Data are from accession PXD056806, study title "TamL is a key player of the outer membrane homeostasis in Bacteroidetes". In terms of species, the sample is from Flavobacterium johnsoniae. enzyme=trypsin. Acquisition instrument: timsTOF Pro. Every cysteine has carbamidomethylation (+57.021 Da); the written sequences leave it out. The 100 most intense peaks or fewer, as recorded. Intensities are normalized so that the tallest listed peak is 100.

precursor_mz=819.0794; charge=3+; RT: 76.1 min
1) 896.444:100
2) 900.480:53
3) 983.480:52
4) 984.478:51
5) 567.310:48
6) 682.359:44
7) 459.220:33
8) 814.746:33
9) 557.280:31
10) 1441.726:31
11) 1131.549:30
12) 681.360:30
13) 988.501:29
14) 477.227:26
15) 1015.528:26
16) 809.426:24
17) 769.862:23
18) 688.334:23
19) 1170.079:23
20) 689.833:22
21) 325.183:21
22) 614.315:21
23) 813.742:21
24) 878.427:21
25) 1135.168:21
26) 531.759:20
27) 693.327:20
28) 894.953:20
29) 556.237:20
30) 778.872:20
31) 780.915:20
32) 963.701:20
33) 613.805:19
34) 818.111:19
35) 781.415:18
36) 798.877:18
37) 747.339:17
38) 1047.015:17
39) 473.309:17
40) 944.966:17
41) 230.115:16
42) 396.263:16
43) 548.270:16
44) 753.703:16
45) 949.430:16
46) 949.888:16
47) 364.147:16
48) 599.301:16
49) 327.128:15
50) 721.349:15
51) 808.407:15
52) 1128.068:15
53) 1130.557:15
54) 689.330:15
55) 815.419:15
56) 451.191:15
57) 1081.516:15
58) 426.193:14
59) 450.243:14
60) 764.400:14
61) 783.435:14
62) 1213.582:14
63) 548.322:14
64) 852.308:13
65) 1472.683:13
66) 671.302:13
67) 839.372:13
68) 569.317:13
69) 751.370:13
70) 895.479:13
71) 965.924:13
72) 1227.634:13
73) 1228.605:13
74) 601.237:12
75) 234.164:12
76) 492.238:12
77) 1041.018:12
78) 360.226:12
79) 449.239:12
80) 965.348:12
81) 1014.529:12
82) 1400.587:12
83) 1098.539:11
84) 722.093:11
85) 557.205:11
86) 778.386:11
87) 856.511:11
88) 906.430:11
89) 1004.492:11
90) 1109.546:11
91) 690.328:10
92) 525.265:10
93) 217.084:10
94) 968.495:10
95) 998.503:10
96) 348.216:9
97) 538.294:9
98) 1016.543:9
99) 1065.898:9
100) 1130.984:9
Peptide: FIDTPNIVNPDVFSSQNYGSLK
Estimated confidence: 90%
Bonds covered: 10 of 21
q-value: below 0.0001
From protein: Metallophosphoesterase (Fjoh_4929, A5FA43)
Species: Flavobacterium johnsoniae
Order not shown by the fragments: F1-T4, P5-N6, I7-V8, P10-V12, Y18-K22
Explained peaks: y5 567.310 | y6 681.360 | y7 809.426 | y8 896.444 | y9 983.480 | y9(2+) 492.238 | y10 1130.557 | y13(2+) 721.349 | y14(2+) 778.386 | b4 477.227 | b6 688.334 | b8 900.480 | b9 1014.529 | y8-H2O 878.427 | y14-NH3(2+) 769.862 | b4-H2O 459.220 | b6-NH3 671.302 | a4 449.239 | internal NPD 327.128 | y9 iso1 984.478